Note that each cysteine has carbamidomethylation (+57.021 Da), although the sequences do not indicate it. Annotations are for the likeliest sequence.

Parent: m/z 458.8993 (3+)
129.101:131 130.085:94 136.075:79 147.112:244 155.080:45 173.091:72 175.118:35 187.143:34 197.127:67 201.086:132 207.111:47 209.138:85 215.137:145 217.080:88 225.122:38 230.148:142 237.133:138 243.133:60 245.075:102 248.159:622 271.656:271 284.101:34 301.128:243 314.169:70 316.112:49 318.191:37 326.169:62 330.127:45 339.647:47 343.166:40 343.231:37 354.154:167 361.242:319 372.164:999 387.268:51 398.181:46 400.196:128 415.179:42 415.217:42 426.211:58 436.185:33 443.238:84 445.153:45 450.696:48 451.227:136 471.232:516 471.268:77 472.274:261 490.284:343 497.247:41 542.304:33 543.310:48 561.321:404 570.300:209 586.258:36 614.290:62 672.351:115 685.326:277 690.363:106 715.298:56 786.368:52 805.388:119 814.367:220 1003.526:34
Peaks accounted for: 147.112 y1 +K, 248.159 y2 +T, 361.242 y3 +L, 490.284 y4 +E, 561.321 y5 +A, 690.363 y6 +E, 805.388 y7 +D, 1003.526 y9 +VV, 372.164 b3 +AYH, 471.232 b4 +V, 570.300 b5 +V, 685.326 b6 +D, 343.166 b6^2, 814.367 b7 +E, 129.101 y1-18, 130.085 y1-17, 230.148 y2-18, 343.231 y3-18, 472.274 y4-18, 237.133 y4-17^2, 543.310 y5-18, 672.351 y6-18, 354.154 b3-18, 207.111 a2, 443.238 a4, 542.304 a5, 786.368 a7, 173.091 int. EA-28, 187.143 int. LT-28, 197.127 int. LT-18, 201.086 int. EA, 215.137 int. LT, 217.080 int. DE-28, 225.122 int. EL-18, 243.133 int. EL, 245.075 int. DE, 301.128 int. YH, 314.169 int. VVD, 316.112 int. DEA, 330.127 int. EAE, 400.196 int. YHV, 415.179 int. VDEA, 415.217 int. AELT, 445.153 int. DEAE, 451.227 int. HVVD, 136.075 imm Y
Best hit: AYHVVDEAELTK 0.99
Mods: none
Chemical formula: C61H95N15O21
Matched intensity: 87%
Cleavages seen: 9 of 11
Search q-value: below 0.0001
Precursor neutral mass: 1373.676 Da

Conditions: Protease for the digest: trypsin. Acquisition: HCD on Orbitrap Fusion Lumos.